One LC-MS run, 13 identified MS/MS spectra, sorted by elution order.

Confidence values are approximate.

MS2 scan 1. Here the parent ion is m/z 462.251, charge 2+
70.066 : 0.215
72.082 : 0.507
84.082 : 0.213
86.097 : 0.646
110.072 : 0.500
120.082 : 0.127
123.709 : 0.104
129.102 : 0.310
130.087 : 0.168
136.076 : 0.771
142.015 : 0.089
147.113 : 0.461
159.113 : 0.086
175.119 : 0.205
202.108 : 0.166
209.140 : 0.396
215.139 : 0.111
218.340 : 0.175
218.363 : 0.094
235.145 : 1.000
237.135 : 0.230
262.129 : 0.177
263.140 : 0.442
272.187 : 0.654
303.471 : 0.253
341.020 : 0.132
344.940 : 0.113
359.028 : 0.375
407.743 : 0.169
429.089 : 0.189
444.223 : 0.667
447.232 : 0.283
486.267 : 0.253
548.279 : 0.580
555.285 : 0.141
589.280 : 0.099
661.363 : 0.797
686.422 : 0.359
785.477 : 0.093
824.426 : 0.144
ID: VYLTGTNR, 0.99
PTMs: none | Formula: C40H66N12O13 | Bonds covered: 5 of 7 | Observed mass: 922.487 Da
Ion assignments:
72.082: immonium V
86.097: immonium L/I
136.076: immonium Y
175.119: y1
215.139: internal LT
235.145: a2
263.140: b2
447.232: y4
548.279: y5
661.363: y6
824.426: y7

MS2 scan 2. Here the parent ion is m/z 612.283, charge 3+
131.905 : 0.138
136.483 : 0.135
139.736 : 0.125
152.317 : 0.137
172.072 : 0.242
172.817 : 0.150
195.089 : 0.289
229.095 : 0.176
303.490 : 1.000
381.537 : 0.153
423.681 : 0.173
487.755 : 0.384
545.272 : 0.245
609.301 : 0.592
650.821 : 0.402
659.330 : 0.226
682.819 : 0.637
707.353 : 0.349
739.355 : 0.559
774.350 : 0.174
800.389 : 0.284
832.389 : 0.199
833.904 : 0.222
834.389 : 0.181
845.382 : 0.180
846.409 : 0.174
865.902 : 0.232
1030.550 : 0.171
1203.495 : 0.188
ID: NGGELM[Oxidation]QDTAAAEEARR, 0.90
PTMs: oxidation on M6 | Formula: C71H119N25O30S | Bonds covered: 7 of 16 | Observed mass: 1833.827 Da
Ion assignments:
172.072: b2
229.095: b3
487.755: y9^2+
545.272: y10^2+
609.301: y11^2+
650.821: y12-64^2+
682.819: y12^2+
739.355: y13^2+
800.389: y15-64^2+
832.389: y15^2+

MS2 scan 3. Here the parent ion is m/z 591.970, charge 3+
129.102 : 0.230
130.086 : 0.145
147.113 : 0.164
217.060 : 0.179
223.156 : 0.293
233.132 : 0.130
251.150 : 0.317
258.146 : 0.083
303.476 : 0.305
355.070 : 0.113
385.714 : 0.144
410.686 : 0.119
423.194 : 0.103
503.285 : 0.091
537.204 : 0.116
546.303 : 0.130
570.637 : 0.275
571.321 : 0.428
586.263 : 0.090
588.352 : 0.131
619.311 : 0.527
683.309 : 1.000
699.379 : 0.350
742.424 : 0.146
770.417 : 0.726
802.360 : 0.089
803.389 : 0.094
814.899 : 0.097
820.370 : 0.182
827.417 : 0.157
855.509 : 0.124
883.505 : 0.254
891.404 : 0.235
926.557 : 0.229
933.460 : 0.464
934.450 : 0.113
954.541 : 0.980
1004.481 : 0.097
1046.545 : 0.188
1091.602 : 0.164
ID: RITAEQALAHPYM[Oxidation]EK, 0.99
PTMs: oxidation on M13 | Formula: C77H124N22O24S | Bonds covered: 9 of 14 | Protein's organism: Drosophila melanogaster | Observed mass: 1772.888 Da
Ion assignments:
129.102: y1-18
130.086: y1-17
147.113: y1
258.146: y2-18
385.714: b7^2+
410.686: y6^2+
423.194: y3
537.204: internal PYM[Oxidation]E
546.303: b10^2+
570.637: precursor-64^3+
571.321: b5
586.263: y4
619.311: y5-64
683.309: y5
699.379: b6
742.424: a7
770.417: b7
802.360: y6-18
820.370: y6
855.509: a8
883.505: b8
891.404: y7
954.541: b9
1004.481: y8
1091.602: b10

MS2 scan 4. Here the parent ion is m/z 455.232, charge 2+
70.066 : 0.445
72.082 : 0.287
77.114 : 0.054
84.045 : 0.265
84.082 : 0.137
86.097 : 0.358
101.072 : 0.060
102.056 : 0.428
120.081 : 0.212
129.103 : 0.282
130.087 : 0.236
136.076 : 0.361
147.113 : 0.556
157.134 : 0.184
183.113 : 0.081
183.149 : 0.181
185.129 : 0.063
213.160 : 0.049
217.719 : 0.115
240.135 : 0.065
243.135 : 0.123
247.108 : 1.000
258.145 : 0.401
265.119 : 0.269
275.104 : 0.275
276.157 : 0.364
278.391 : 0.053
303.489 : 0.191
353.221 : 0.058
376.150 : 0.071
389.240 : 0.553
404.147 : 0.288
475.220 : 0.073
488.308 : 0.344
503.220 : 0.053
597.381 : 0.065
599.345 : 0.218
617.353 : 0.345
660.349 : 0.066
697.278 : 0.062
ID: EYEVLEK, 0.99
PTMs: none | Formula: C41H64N8O15 | Bonds covered: 5 of 6 | Protein's organism: Drosophila melanogaster | Observed mass: 908.449 Da
Ion assignments:
72.082: immonium V
84.045: immonium E-18
84.082: immonium K-17
86.097: immonium L/I
102.056: a1
129.103: y1-18
130.087: y1-17
136.076: immonium Y
147.113: y1
213.160: internal VL
243.135: internal LE
258.145: y2-18
265.119: a2
275.104: b2-18
276.157: y2
389.240: y3
404.147: b3-18
488.308: y4
503.220: b4-18
599.345: y5-18
617.353: y5

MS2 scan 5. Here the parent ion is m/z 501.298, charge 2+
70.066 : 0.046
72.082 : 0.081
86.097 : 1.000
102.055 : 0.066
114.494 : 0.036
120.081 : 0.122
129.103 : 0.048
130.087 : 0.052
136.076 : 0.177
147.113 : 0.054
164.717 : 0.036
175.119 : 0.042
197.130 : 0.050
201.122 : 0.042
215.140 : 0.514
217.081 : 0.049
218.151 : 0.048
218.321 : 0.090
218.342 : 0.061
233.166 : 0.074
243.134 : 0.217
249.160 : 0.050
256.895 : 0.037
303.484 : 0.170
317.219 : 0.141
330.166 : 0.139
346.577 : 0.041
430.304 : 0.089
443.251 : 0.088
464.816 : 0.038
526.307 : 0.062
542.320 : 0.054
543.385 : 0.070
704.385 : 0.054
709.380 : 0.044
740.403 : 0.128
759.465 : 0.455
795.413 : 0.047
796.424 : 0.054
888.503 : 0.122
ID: LESELLVAK, 0.99
PTMs: none | Formula: C45H80N10O15 | Bonds covered: 8 of 8 | Protein's organism: Drosophila melanogaster | Observed mass: 1000.581 Da
Ion assignments:
72.082: immonium V
86.097: immonium L/I
102.055: immonium E
129.103: y1-18
130.087: y1-17
147.113: y1
201.122: y2-17
215.140: a2
217.081: internal ES
218.151: y2
243.134: b2
317.219: y3
330.166: b3
430.304: y4
443.251: internal SELL
543.385: y5
759.465: y7
888.503: y8

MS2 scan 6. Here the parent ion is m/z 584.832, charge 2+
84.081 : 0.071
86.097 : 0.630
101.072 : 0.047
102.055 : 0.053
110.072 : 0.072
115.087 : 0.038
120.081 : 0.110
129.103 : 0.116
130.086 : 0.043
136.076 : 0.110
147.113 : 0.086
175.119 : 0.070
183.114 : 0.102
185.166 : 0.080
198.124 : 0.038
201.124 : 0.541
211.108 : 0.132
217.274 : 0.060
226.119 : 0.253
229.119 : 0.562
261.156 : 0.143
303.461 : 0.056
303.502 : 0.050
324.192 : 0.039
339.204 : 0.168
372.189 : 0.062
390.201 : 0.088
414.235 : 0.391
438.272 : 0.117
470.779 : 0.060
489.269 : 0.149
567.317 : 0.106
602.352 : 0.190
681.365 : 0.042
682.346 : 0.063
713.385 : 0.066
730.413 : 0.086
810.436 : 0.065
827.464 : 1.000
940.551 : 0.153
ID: EVLPQLVENK, 0.99
PTMs: none | Formula: C52H89N13O17 | Bonds covered: 8 of 9 | Protein's organism: Drosophila melanogaster | Observed mass: 1167.649 Da
Ion assignments:
84.081: immonium K-17
86.097: immonium L/I
101.072: immonium Q
102.055: a1
129.103: y1-18
130.086: y1-17
147.113: y1
198.124: internal PQ-28
201.124: a2
211.108: b2-18
226.119: internal PQ
229.119: b2
261.156: y2
324.192: b3-18
339.204: internal LPQ
372.189: y3-18
390.201: y3
414.235: y7^2+
438.272: internal VLPQ
470.779: y8^2+
489.269: y4
567.317: b5
602.352: y5
681.365: internal PQLVEN
713.385: y6-17
730.413: y6
810.436: y7-17
827.464: y7
940.551: y8

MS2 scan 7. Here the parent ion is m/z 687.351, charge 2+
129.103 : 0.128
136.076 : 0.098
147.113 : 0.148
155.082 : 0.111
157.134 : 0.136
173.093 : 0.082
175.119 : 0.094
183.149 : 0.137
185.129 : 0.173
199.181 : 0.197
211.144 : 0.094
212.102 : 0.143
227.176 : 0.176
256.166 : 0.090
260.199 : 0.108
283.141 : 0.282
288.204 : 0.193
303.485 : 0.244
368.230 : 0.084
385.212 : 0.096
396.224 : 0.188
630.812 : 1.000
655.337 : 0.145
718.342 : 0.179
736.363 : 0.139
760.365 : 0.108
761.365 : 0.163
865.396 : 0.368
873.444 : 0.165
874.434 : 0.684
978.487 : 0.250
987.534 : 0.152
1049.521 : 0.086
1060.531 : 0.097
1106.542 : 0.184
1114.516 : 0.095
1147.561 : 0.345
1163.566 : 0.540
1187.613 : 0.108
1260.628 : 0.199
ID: IPGGAIEESC[+58.0055]VLK, 0.90
Protein's organism: Drosophila melanogaster | Observed mass: 1372.687 Da
Ion assignments:
129.103: y1-18
147.113: y1
155.082: internal PG
183.149: a2
211.144: b2
212.102: internal PGG
260.199: y2
283.141: internal PGGA
368.230: a5
396.224: b5
630.812: y12^2+
718.342: y6-18
736.363: y6
865.396: y7
978.487: y8
1049.521: y9
1106.542: y10
1114.516: b11
1163.566: y11
1260.628: y12
Further peaks fit a co-eluting peptide: IAAEILNNEDLR [z=2] - y1 175.119, b2 185.129, b3 256.166, y2 288.204, b4 385.212, y6 760.365, y7 873.444

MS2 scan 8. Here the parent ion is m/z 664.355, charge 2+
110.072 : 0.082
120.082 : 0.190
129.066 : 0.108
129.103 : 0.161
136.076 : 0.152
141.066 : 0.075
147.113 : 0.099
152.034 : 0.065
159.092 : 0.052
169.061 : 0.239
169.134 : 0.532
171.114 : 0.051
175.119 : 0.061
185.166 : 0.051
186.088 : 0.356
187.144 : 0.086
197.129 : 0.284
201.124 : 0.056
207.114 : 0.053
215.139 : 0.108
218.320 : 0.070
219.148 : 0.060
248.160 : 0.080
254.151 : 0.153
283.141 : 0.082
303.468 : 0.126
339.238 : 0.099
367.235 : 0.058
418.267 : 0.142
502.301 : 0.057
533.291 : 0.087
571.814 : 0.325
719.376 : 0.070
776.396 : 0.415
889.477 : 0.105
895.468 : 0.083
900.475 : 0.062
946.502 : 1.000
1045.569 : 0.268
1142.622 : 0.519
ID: GQPVGLGWDGITK, 0.99
PTMs: none | Formula: C60H94N16O18 | Bonds covered: 10 of 12 | Observed mass: 1326.695 Da
Ion assignments:
129.103: y1-18
147.113: y1
159.092: immonium W
169.061: b2-17
169.134: internal PV-28
171.114: internal GL
186.088: b2
187.144: internal IT-28
197.129: internal PV
215.139: internal IT
248.160: y2
254.151: internal PVG
283.141: b3
367.235: internal PVGL
418.267: y4
533.291: y5
571.814: y11^2+
719.376: y6
776.396: y7
889.477: y8
946.502: y9
1045.569: y10
1142.622: y11

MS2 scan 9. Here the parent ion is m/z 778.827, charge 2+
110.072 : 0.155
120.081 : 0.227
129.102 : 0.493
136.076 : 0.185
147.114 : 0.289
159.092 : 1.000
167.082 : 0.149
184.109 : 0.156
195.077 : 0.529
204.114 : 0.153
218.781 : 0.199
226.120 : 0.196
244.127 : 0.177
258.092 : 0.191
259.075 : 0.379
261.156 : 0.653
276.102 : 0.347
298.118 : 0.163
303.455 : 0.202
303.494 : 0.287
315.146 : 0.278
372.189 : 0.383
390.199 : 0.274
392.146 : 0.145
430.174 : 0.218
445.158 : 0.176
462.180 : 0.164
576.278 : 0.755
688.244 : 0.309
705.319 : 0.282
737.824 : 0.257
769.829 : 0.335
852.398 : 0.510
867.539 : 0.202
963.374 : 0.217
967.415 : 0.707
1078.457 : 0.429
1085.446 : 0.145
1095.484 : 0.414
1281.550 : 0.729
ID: QM[Oxidation]WQDFEWENK, 0.99
PTMs: oxidation on M2 | Formula: C70H93N17O22S | Bonds covered: 9 of 10 | Protein's organism: Drosophila melanogaster | Observed mass: 1555.639 Da
Ion assignments:
120.081: immonium F
129.102: y1-18
147.114: y1
159.092: immonium W
244.127: y2-17
258.092: b2-18
259.075: b2-17
261.156: y2
276.102: b2
315.146: internal WQ
372.189: y3-18
390.199: y3
392.146: internal DFE
430.174: internal WQD
445.158: b3-17
462.180: b3
576.278: y4
688.244: b5-17
705.319: y5
769.829: precursor-18^2+
852.398: y6
963.374: b7-18
967.415: y7
1078.457: y8-17
1095.484: y8
1281.550: y9

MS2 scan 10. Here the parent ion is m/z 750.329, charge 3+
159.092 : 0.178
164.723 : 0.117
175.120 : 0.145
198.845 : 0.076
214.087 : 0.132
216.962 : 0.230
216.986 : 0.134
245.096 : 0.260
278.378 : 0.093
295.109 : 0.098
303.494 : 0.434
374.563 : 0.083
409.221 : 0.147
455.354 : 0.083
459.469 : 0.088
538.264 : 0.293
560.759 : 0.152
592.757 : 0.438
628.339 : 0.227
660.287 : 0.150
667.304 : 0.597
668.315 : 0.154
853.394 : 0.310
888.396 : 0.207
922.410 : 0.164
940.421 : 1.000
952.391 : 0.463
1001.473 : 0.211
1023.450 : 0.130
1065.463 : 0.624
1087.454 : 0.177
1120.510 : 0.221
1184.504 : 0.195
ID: FM[Oxidation]VEHYELPM[Oxidation]SWEEYAR, 0.99
PTMs: oxidation on M2 and oxidation on M10 | Formula: C102H141N23O31S2 | Bonds covered: 11 of 16 | Protein's organism: Drosophila melanogaster | Observed mass: 2247.965 Da
Ion assignments:
159.092: immonium W
175.120: y1
245.096: internal PM[Oxidation]
295.109: b2
409.221: y3
538.264: y4
560.759: y9-64^2+
592.757: y9^2+
660.287: b5
667.304: y5
853.394: y6
888.396: b7-64
922.410: y7-18
940.421: y7
952.391: b7
1001.473: b8-64
1023.450: y8-64
1065.463: b8
1087.454: y8
1120.510: y9-64
1184.504: y9

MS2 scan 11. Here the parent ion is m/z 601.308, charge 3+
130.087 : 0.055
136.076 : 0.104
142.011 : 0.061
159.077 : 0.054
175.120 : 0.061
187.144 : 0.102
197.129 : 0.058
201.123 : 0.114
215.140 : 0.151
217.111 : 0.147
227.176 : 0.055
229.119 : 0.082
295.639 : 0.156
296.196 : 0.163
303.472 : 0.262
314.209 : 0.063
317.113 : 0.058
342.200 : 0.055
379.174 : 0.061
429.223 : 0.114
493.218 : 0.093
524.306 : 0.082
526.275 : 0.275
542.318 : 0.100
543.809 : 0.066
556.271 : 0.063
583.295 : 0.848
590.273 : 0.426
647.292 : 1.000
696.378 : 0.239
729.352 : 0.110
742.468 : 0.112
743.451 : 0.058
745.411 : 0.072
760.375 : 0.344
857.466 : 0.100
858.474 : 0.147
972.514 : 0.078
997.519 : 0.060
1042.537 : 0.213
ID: LTVLDLSDNALGPNGM[Oxidation]R, 0.99
PTMs: oxidation on M16 | Formula: C75H128N22O27S | Bonds covered: 10 of 16 | Observed mass: 1800.902 Da
Ion assignments:
175.120: y1
187.144: a2
197.129: b2-18
201.123: internal TV
215.140: b2
229.119: internal LD
295.639: y5^2+
296.196: b3-18
314.209: b3
342.200: internal LDL
379.174: y3
429.223: y4-64
493.218: y4
524.306: b5-18
526.275: y5-64
542.318: b5
583.295: y6-64
590.273: y5
647.292: y6
696.378: y7-64
760.375: y7
857.466: b8
1042.537: b10

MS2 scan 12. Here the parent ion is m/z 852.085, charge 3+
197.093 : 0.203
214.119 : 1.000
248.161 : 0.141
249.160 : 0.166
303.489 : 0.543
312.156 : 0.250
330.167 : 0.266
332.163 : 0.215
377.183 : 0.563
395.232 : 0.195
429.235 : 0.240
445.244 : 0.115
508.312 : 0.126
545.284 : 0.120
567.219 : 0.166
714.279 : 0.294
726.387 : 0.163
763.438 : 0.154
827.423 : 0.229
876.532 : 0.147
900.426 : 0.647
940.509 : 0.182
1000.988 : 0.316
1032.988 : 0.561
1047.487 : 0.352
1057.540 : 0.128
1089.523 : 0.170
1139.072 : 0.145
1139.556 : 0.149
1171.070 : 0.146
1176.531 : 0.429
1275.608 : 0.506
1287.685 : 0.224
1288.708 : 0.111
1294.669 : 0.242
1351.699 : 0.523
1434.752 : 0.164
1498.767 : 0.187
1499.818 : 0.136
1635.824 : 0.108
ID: VNYLGEDQHFGPEQLTAM[Oxidation]LFTK, 0.99
PTMs: oxidation on M18 | Formula: C115H172N28O36S | Bonds covered: 13 of 21 | Protein's organism: Drosophila melanogaster | Observed mass: 2553.233 Da
Ion assignments:
197.093: b2-17
214.119: b2
248.161: y2
332.163: internal AM[Oxidation]L
377.183: b3
395.232: y3
508.312: y4
726.387: y6
763.438: y7-64
827.423: y7
940.509: y8
1000.988: y18-64^2+
1032.988: y18^2+
1057.540: y19-64^2+
1089.523: y19^2+
1139.072: y20-64^2+
1171.070: y20^2+
1294.669: y11
1351.699: y12
1498.767: y13
1635.824: y14

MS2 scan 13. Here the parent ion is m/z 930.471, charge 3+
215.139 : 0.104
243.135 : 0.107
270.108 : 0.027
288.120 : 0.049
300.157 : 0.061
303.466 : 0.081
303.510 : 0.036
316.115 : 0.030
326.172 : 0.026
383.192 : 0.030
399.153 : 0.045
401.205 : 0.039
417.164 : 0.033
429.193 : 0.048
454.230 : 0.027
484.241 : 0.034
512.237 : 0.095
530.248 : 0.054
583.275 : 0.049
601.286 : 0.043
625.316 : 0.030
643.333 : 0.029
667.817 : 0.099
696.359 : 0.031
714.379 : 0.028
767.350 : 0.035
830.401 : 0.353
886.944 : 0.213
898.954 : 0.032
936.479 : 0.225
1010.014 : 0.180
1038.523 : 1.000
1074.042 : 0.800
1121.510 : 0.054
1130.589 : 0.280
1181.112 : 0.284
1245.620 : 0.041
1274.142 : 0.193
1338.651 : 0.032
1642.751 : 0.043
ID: IEGETLAGFVLPVEGRPQEFAVGC[+58.0055]GR, 0.90
Observed mass: 2788.391 Da
Ion assignments:
215.139: a2
243.135: b2
270.108: internal GET-18
288.120: internal GET
300.157: b3
316.115: internal EGE
326.172: internal PVE
383.192: internal PVEG
401.205: internal GETL
417.164: internal EGET
512.237: b5-18
530.248: b5
625.316: b6-18
643.333: b6
667.817: y12^2+
696.359: b7-18
767.350: y7
830.401: y15^2+
886.944: y16^2+
936.479: y17^2+
1010.014: y18^2+
1038.523: y19^2+
1074.042: y20^2+
1121.510: y10
1181.112: y22^2+
1245.620: y23^2+
1274.142: y24^2+
1338.651: y25^2+

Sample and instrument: Sample: Drosophila melanogaster. Sample details: material: cultured cells; medium: Schneider's Drosophila medium; time: 48 h. Proteolytic enzyme: trypsin. Peptides were fragmented with HCD and the spectra were recorded on Q Exactive HF.